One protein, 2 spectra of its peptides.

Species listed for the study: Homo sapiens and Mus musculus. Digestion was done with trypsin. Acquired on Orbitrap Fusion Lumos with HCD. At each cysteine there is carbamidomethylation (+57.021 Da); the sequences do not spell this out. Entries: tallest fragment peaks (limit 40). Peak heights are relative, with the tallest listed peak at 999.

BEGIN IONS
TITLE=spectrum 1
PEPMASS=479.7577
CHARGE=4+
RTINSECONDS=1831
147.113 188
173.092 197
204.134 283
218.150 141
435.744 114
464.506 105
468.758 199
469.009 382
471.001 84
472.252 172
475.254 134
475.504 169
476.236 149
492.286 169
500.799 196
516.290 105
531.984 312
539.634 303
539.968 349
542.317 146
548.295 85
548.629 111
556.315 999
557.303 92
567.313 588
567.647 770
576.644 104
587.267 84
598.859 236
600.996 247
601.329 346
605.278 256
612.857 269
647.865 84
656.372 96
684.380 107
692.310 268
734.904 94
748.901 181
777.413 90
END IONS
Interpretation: LRSDLERLQLSEEEAK (prob. 0.99)
Fragment matches: 147.113 y1 | 218.150 y2 | 435.744 b7^2 | 472.252 b4 | 475.254 precursor-18^4 | 475.504 precursor-17^4 | 476.236 y4 | 492.286 b8^2 | 556.315 b9^2 | 587.267 y5-18 | 605.278 y5 | 612.857 b10^2 | 647.865 b11-17^2 | 656.372 b11^2 | 692.310 y6

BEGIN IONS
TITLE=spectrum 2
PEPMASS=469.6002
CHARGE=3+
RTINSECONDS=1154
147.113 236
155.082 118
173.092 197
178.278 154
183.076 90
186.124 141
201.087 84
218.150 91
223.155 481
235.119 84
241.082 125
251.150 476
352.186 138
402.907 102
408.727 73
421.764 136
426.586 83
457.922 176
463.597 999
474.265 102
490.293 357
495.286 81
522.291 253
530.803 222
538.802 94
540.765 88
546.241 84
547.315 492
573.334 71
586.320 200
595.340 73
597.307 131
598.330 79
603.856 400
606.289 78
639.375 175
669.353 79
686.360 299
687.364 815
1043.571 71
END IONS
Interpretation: EALNHRIVQQAK (prob. 0.99)
Fragment matches: 147.113 y1 | 173.092 a2 | 183.076 b2-18 | 201.087 b2 | 218.150 y2 | 352.186 b6-18^2 | 402.907 y10^3 | 408.727 b7-18^2 | 421.764 y7^2 | 426.586 y11^3 | 463.597 precursor-18^3 | 474.265 y4 | 490.293 y8^2 | 522.291 b9-18^2 | 538.802 y9-17^2 | 547.315 y9^2 | 573.334 y5 | 586.320 b10-18^2 | 595.340 y10-17^2 | 603.856 y10^2 | 639.375 y11^2 | 1043.571 b9-18

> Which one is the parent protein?
Unconventional myosin-Va (MYO5A, Q9Y4I1, Homo sapiens).